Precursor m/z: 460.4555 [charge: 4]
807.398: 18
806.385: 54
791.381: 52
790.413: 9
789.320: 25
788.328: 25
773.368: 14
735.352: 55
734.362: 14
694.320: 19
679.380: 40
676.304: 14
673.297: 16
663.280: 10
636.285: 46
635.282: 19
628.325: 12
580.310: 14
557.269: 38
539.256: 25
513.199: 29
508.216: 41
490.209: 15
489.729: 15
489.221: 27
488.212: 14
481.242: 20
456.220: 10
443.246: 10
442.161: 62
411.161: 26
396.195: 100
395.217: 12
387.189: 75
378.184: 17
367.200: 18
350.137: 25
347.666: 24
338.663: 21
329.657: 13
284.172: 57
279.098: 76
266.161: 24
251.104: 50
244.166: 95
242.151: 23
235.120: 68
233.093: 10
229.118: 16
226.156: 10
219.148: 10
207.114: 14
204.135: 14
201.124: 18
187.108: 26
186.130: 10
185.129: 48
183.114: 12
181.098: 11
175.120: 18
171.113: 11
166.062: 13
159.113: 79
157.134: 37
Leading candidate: YDYAYSVADPHTGDHK
Match confidence: 0.99
Modified residues: none | Formula: C82H111N21O28 | Monoisotopic mass: 1837.7907 Da | Error: +1.2 ppm | Share of listed intensity explained: 41% | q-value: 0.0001 | From protein: Putative cuticle protein (BmorCPR83, C0H6S5) | Species: Bombyx mori | Measured neutral mass: 1837.793 Da | Order not fixed by the main ion series: Y1-D2, Y5-D9, G13-D14, H15-K16
Peaks accounted for: {"396.195": "y7^2", "279.098": "b2", "387.189": "y7-H2O^2", "442.161": "b3", "284.172": "y2", "791.381": "y7", "251.104": "a2", "508.216": "PHTGD internal", "557.269": "y5", "513.199": "b4", "411.161": "HTGD internal", "539.256": "y5-H2O", "350.137": "DYA internal", "347.666": "y6^2", "266.161": "y2-H2O", "338.663": "y6-H2O^2", "773.368": "y7-H2O", "456.220": "y4"}

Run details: The sample was taken from Bombyx mori. The digesting enzyme was trypsin. Peptides were fragmented with HCD and the spectra were recorded on Orbitrap Exploris 480.